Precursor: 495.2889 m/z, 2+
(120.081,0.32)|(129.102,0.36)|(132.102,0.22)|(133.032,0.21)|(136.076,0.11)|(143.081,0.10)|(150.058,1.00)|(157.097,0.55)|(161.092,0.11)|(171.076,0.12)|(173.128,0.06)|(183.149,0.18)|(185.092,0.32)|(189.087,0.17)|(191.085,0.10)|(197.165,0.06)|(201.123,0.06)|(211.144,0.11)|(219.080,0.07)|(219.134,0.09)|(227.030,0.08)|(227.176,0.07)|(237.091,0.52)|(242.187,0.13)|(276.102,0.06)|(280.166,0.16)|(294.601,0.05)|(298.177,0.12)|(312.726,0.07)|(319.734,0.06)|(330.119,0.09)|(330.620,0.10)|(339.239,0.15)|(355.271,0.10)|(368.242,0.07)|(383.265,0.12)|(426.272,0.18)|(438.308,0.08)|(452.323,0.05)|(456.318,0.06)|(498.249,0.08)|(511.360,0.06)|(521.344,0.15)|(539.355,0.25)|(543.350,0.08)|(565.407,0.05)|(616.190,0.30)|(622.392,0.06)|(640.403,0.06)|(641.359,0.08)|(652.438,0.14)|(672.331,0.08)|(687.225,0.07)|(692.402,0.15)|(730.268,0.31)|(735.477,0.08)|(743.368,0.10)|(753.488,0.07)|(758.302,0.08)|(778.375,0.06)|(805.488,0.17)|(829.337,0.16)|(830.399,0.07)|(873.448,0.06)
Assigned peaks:
ion	m/z
y1	150.058
a2	157.097
int TS-CO	161.092
int TS-H2O	171.076
int PL-CO	183.149
b2	185.092
int TS	189.087
int PL	211.144
y2-H2O	219.080
int LL	227.176
y2	237.091
int LK	242.187
b3-H2O	280.166
b3	298.177
int PLK	339.239
int LKL	355.271
b7-H2O++	368.242
b4	426.272
int PLKL	452.323
int KLLT	456.318
a5	511.360
b5-H2O	521.344
b5	539.355
int PLKLL	565.407
b6	652.438
y6	692.402
b7-H2O	735.477
b7	753.488
y7	805.488
Call: SPLKLLTSM [99%]
Formula: C44H80N10O13S
Precursor error: +0.5 ppm
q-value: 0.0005
Precursor neutral mass: 988.563 Da

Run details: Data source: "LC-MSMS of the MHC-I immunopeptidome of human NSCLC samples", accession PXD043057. Taxonomy: Homo sapiens. Sample conditions: material: lung tumor tissue; clinical group: non-small cell lung carcinoma; extract: MHC class I immunoprecipitation (W6/32), eluted peptides. Enzyme field: none; sample not digested. Acquired on orbitrap.